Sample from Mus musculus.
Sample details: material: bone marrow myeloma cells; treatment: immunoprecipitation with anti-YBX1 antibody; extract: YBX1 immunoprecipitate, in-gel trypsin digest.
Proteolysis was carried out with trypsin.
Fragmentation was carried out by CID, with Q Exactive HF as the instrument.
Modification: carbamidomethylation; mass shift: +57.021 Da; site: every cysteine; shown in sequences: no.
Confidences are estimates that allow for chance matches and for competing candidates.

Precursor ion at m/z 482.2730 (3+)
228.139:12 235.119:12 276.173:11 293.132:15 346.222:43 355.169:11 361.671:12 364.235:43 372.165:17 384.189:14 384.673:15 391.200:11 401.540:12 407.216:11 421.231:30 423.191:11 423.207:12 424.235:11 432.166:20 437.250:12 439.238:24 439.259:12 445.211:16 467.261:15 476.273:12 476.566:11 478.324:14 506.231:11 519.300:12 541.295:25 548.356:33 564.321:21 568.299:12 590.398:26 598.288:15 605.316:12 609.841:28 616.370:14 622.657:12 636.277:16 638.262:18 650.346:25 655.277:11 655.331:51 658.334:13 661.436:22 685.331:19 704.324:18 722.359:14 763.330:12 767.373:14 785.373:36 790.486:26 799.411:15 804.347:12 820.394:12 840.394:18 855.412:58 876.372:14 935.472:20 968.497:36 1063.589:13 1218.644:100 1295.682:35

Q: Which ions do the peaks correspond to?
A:
- y3+, 421.231
- y4+, 568.299
- y5+, 655.331
- y7+, 855.412
- y8+, 968.497
- y9++, 541.295
- y10+, 1218.644
- b3+, 364.235
- b5+, 590.398
- b6+, 661.436
- b7+, 790.486
- b8++, 439.259
- b3-H2O+, 346.222
- precursor-H2O+++, 476.273
- int SFH, 372.165

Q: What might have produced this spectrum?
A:
#1 ILHLLAESFHHK (confidence 99%)